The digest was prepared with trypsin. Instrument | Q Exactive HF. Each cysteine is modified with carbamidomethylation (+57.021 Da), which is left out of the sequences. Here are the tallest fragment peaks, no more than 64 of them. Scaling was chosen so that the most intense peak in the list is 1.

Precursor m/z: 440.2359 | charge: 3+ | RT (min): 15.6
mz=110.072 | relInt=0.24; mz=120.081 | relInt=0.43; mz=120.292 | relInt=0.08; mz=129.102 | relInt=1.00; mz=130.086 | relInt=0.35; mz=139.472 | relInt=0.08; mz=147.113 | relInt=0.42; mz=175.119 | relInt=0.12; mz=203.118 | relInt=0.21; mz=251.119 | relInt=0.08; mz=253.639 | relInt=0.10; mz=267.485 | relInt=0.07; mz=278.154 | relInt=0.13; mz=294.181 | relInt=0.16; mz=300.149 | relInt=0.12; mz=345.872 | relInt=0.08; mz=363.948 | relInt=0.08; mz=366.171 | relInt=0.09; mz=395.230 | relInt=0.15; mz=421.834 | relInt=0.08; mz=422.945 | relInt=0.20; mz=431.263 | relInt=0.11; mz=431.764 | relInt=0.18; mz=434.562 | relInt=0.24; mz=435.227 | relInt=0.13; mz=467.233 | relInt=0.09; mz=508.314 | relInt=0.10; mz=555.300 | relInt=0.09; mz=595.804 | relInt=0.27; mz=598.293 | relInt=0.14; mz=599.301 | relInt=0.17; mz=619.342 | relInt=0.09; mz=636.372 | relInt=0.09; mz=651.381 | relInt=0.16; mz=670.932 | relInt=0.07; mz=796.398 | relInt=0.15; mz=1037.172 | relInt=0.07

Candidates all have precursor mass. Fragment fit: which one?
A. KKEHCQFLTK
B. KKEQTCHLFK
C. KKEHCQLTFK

The answer is C.

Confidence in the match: very high, 99%
What each peak is:
129.10,b2^2+
120.08,imm. F
147.11,y1
130.09,y1-17
595.80,y9^2+
434.56,precursor-17^3+
110.07,imm. H
294.18,y2
796.40,y6
395.23,y3
508.31,y4
253.64,b4-17^2+
467.23,y7^2+
636.37,y5
619.34,y5-17